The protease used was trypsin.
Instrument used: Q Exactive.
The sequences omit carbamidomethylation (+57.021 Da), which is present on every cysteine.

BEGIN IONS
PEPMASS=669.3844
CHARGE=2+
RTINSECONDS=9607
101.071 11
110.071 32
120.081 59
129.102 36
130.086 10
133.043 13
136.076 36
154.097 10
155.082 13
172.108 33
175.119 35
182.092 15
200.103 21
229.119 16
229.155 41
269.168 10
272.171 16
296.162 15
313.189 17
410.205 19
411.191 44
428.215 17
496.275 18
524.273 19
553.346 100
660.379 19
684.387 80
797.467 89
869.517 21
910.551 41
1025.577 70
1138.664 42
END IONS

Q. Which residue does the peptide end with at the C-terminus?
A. Arginine (R).

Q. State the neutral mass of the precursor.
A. Subtract 1.00728 from the m/z and multiply the result by 2: 1336.754 Da.

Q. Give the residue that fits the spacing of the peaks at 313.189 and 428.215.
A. The observed gap, 115.026, agrees with the residue mass of aspartate (D), 115.027.

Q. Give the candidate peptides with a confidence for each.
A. QALDILMPALPR (99%)

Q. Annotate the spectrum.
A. 175.119 is y1; 272.171 is y2; 553.346 is y5; 684.387 is y6; 797.467 is y7; 910.551 is y8; 1025.577 is y9; 1138.664 is y10; 200.103 is b2; 313.189 is b3; 428.215 is b4; 182.092 is b2-H2O; 296.162 is b3-NH3; 410.205 is b4-H2O; 411.191 is b4-NH3; 524.273 is b5-NH3; 101.071 is a1; 172.108 is a2; 660.379 is p-H2O++; 229.119 is internal-LD

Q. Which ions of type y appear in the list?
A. y1, y2, y5, y6, y7, y8, y9 and y10.

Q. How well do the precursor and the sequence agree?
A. Theory gives m/z 669.3841; the error is then +0.4 ppm.

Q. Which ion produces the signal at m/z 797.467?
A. m/z 797.467 is y7: the last 7 residues (LMPALPR), charge 1+.

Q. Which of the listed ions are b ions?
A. b2, b3 and b4.